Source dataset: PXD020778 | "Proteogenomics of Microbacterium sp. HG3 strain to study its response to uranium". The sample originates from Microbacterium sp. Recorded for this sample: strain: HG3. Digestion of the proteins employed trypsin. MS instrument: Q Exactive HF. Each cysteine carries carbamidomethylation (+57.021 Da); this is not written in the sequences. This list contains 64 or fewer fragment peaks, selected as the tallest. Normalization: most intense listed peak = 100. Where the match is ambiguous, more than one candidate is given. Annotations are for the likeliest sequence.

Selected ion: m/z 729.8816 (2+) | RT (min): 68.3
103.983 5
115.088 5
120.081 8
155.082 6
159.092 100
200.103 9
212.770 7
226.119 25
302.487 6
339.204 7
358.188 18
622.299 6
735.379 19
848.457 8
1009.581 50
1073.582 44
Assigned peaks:
immonium W: 159.092
b3: 200.103
internal-PQ: 226.119
internal-PQL: 339.204
y5: 622.299
y6: 735.379
y7: 848.457
y9-64: 1009.581
y9: 1073.582
Candidates, best first: {"AGAWPQLLATM(+15.99)QR": "fairly high, 90%"}
Calculated mass: 1457.7449 Da | Matched intensity: 83% | Cleavages seen: 5 of 12 | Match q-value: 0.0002 | Order taken from the database: A1-A3, P5-Q6, A9-R13